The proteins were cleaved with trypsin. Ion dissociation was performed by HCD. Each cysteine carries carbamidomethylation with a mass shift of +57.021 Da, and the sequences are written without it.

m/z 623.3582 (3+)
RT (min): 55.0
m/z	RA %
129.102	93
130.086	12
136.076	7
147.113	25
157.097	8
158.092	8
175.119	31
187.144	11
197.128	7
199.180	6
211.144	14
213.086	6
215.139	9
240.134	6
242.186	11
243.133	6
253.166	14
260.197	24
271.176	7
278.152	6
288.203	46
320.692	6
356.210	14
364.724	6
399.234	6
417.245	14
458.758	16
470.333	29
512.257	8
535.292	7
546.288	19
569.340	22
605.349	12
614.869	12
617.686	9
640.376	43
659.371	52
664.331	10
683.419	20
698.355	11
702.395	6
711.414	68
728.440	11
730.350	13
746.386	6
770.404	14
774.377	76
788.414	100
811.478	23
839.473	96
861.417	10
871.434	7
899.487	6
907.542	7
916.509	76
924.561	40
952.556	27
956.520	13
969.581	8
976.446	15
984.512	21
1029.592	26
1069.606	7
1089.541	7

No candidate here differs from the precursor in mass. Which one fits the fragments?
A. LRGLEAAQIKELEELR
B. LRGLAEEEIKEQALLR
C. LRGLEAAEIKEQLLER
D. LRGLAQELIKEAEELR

A, namely LRGLEAAQIKELEELR. Matched ions (b and y): 17 for A, 4 for B, 7 for C and 4 for D.

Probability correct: 0.99
Peak assignments: {"y1": 175.119, "y2": 288.203, "y3": 417.245, "y4": 546.288, "y5": 659.371, "y6": 788.414, "y7": 916.509, "y7++": 458.758, "y8": 1029.592, "b5": 569.340, "b6": 640.376, "b6++": 320.692, "b7": 711.414, "b7++": 356.210, "b8": 839.473, "b9": 952.556, "b11++": 605.349, "y1-NH3": 158.092, "y2-NH3": 271.176, "y3-H2O": 399.234, "y6-H2O": 770.404, "y7-NH3": 899.487, "b2-NH3": 253.166, "a7": 683.419, "a8": 811.478, "a9": 924.561, "prec-NH3+++": 617.686, "LE-CO internal": 215.139, "IK internal": 242.186, "LE internal": 243.133}